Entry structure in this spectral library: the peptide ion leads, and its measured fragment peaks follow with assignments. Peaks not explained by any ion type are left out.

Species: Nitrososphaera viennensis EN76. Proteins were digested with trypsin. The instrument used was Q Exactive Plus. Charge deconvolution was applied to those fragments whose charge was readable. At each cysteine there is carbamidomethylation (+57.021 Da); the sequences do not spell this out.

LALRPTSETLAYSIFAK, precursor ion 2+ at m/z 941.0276
(130.086 61) [y1-NH3]
(136.076 119) [immonium Y]
(147.113 104) [y1]
(185.128 23) [b2]
(200.139 24) [y2-H2O]
(201.123 11) [y2-NH3]
(218.150 151) [y2]
(348.192 16) [y3-NH3]
(365.218 197) [y3]
(454.313 40) [b4]
(476.268 14) [b9-H2O++]
(478.302 42) [y4]
(565.334 38) [y5]
(728.395 24) [y6]
(859.454 46) [b16-NH3++]
(969.536 75) [b9]
(1064.614 31) [b10-H2O]
(1082.619 51) [b10]
(1153.656 240) [b11]
(1316.722 98) [b12]
(1385.741 72) [b13-H2O]
(1403.753 97) [b13]
(1488.846 88) [a14]
(1516.835 67) [b14]
(1517.849 73) [b14 isotope]
(1635.913 15) [a15]
(1663.899 37) [b15]
(1734.936 53) [b16]
(1881.050 1000) [p]
Assignment confidence: very high

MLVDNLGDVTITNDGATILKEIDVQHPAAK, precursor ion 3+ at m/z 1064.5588
(230.077 80) [int DN]
(245.132 762) [b2]
(328.187 33) [int LVD]
(329.146 157) [int VDN]
(343.161 85) [int DNL]
(344.200 102) [b3]
(373.171 35) [int GDVT]
(386.240 783) [y4]
(442.229 90) [int LVDN]
(459.227 96) [b4]
(523.299 151) [y5]
(556.245 223) [b5-NH3]
(573.269 160) [b5]
(651.353 107) [y6]
(669.330 197) [b6-NH3]
(686.352 170) [b6]
(726.350 24) [b7-NH3]
(750.426 299) [y7]
(858.394 75) [b8]
(865.454 113) [y8]
(978.535 84) [y9]
(1107.578 247) [y10]
(1235.683 105) [y11]
(1348.762 135) [y12]
(1461.821 28) [y13]
(1562.885 106) [y14]
(1690.938 198) [y16]
(1805.965 27) [y17]
(2021.054 453) [y19]
(2134.145 204) [y20]
(2235.202 574) [y21]
(2334.259 141) [y22]
(2449.291 119) [y23]
(2488.295 83) [y24-H2O]
(2506.310 1000) [y24]
(2619.387 157) [y25]
(2733.444 77) [y26]
(2831.457 45) [y27-NH3]
(2848.473 257) [y27]
(2947.516 45) [y28]
Assignment confidence: very high

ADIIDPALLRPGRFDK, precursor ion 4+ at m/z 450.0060
(141.102 38) [int PA-CO]
(159.076 116) [a2]
(169.096 20) [int PA]
(185.092 58) [int DP-CO]
(187.071 142) [b2]
(199.180 176) [int II-CO]
(201.123 286) [int DI-CO]
(213.088 11) [int DP]
(227.175 29) [int II]
(229.118 109) [int DI]
(284.124 27) [int DPA]
(300.156 32) [b3]
(494.787 42) [y8++]
(719.389 30) [y6]
(1101.651 108) [y9]
(1172.693 190) [y10]
(1252.723 125) [y11-NH3]
(1269.742 1000) [y11]
(1384.771 226) [y12]
(1497.851 84) [y13]
Assignment confidence: very high